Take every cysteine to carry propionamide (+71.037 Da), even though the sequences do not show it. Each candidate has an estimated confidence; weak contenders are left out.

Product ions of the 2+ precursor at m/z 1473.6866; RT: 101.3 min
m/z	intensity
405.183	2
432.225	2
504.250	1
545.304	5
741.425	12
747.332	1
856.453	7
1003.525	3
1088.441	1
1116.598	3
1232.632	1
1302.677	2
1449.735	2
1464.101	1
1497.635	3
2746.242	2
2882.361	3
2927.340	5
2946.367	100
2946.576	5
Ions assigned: 432.225 = y3 +QER, 545.304 = y4 +I, 741.425 = y6 +PV, 856.453 = y7 +D, 1003.525 = y8 +F, 1116.598 = y9 +L, 1302.677 = y11 +AD, 1449.735 = y12 +F, 2746.242 = y24, 405.183 = b4, 504.250 = b5 +V, 747.332 = b8 +AGD, 1497.635 = b14, 1088.441 = b11-H2O, 2946.367 = precursor
Candidates:
* TVGM(ox)VAGDEETYEVFADLFDPVIQER	0.90
PTMs: oxidation on M4 | Monoisotopic mass: 2945.3641 Da | Mass error: -1.8 ppm | Share of listed intensity explained: 90% | Precursor neutral mass: 2945.359 Da | Stretches of unproven order: T1-V2, G3-M4, A6-D8, E9-V14, A16-D17, P21-V22, Q24-R26

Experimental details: The sample was prepared from Homo sapiens. Experimental condition: material: cerebral cortex; clinical group: chronic traumatic encephalopathy; extract: sarkosyl-insoluble fraction. The protease here was trypsin. Tandem mass spectra were obtained on timsTOF Pro.